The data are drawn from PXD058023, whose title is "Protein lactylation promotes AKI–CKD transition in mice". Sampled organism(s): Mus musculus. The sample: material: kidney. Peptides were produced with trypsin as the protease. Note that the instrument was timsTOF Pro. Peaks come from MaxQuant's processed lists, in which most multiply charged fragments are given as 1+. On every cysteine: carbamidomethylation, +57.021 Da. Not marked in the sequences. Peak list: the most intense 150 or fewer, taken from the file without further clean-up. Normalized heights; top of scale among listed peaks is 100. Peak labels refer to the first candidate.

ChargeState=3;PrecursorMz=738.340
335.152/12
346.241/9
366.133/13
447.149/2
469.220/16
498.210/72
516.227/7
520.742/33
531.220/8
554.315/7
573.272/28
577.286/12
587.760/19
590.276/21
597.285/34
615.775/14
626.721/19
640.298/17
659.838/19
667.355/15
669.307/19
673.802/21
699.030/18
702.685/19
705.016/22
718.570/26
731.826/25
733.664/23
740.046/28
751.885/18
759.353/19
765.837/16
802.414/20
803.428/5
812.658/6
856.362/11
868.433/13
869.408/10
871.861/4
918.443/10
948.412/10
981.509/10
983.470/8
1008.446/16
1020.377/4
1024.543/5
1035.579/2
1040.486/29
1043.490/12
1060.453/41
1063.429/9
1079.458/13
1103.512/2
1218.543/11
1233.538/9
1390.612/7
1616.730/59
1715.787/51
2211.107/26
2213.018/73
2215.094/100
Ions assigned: 2213.02: p | 498.21: y3 | 1616.73: b14 | 1715.79: b15 | 1060.45: b9 | 597.29: y4 | 520.74: y8 2+ | 1040.49: y8 | 615.78: b11 2+ | 868.43: y6 | 335.15: y2 | 577.29: y9 2+ | 983.47: y7 | 554.32: b5
Interpretation: VVHAFDM[+15.9949]EDLGDK[+72.0211]AVYCR
ID confidence: possible